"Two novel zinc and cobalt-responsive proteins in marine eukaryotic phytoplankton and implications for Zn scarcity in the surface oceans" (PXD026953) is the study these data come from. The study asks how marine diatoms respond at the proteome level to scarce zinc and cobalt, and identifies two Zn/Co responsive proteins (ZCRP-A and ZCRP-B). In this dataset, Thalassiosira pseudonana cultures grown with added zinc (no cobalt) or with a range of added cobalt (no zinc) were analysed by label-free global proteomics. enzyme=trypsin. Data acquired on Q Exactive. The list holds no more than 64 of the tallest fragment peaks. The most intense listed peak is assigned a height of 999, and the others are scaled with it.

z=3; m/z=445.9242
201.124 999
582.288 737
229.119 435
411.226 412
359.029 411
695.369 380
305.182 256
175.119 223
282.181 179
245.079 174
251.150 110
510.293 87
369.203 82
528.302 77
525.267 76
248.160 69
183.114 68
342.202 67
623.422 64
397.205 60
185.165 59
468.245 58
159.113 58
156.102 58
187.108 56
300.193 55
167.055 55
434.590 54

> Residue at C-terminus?
That is lysine (K).

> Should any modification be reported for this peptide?
Negative.

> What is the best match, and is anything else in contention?
1. DILSVILGGYGTK (prob. 99%)

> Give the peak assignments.
m/z 159.113: internal SV-CO
m/z 187.108: internal SV
m/z 201.124: a2
m/z 229.119: b2
m/z 248.160: y2
m/z 282.181: internal LSV-H2O
m/z 300.193: internal LSV
m/z 305.182: y3
m/z 342.202: b3
m/z 411.226: b4-H2O
m/z 468.245: y4
m/z 510.293: b5-H2O
m/z 525.267: y5
m/z 528.302: b5
m/z 582.288: y6
m/z 695.369: y7

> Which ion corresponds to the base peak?
The ion a2 gives the peak at m/z 201.124; it corresponds to the first 2 residues (DI), charge 1+, minus CO.

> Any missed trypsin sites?
No missed sites.

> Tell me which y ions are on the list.
y2, y3, y4, y5, y6 and y7.

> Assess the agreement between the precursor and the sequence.
The mass error is +4.6 ppm, as the calculated m/z is 445.9221.